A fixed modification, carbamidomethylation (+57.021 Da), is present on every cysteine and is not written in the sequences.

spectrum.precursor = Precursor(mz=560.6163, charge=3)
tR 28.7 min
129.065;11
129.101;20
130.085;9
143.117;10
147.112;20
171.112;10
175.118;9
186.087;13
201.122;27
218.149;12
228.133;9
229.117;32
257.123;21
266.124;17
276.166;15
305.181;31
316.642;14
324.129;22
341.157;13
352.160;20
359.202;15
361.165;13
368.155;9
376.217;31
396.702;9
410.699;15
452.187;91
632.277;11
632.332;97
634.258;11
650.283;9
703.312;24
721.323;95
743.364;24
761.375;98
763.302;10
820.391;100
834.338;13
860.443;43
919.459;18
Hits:
#1 DAHQPTAVVEAGQASAK (90%)
Modifications: none; Error: -0.2 ppm; Intensity explained: 89%; Bond coverage: 11 of 16; Neutral mass: 1678.827 Da; Order not fixed by the main ion series: D1-H3, P5-T6, A11-Q13
Peak annotations:
y1	147.11
y2	218.15
y3	305.18
y4	376.22
y7	632.33
y8	761.38
y9	860.44
b3	324.13
b4	452.19
b6	650.28
b7	721.32
b7(2+)	361.17
b8	820.39
b8(2+)	410.70
b9	919.46
y1-18	129.10
y1-17	130.09
y2-17	201.12
y8-18	743.36
b6-18	632.28
b6-18(2+)	316.64
b7-18	703.31
b7-18(2+)	352.16
internal AG	129.07
internal AV-28	143.12
internal AV	171.11
internal GQ	186.09
internal VE	229.12
internal AGQ	257.12
internal HQ	266.12

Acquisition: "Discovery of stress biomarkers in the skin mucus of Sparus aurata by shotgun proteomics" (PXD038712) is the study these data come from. The sample was obtained from Sparus aurata. Conditions of this sample: material: skin mucus; treatment: hypoxia. The peptides come from proteins digested with trypsin. MS instrument: Q Exactive.